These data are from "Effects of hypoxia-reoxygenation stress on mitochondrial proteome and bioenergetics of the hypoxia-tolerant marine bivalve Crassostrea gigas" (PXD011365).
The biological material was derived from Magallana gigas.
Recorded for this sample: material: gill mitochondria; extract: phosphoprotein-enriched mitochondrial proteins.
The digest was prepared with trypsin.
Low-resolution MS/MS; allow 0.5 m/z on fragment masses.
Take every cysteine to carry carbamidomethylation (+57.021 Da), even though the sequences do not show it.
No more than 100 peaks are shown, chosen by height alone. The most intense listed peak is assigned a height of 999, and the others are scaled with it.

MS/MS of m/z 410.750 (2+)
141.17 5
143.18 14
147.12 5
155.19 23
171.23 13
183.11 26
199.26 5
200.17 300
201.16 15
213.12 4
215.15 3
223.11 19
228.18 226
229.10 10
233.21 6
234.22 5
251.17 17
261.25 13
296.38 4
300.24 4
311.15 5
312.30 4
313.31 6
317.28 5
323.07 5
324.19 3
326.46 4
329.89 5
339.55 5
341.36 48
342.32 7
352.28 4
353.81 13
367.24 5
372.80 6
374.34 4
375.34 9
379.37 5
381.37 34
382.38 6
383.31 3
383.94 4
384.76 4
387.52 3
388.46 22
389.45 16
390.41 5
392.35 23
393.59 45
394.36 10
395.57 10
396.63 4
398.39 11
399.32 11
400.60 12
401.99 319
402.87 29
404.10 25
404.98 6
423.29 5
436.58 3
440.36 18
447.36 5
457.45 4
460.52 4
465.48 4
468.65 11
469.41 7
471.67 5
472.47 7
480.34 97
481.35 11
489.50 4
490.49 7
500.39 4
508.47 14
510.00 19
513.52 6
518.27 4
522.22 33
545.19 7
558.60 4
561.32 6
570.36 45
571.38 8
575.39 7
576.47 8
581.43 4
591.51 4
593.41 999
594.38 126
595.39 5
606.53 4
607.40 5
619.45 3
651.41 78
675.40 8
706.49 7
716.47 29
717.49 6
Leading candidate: NILVFSK
Match probability: 0.95
Modified residues: none | Backbone bonds with an ion: 3 of 6 | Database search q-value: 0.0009 | Measured neutral mass: 819.485 Da | Order not shown by the fragments: N1-I2, F5-K7
Peaks accounted for:
200.17 → a2+
228.18 → b2+
341.36 → b3+
381.37 → y3+
382.38 → y3+ isotope
401.99 → p-H2O++
480.34 → y4+
481.35 → y4+ isotope
570.36 → b5-NH3+
571.38 → b5-NH3+ isotope
593.41 → y5+
594.38 → y5+ isotope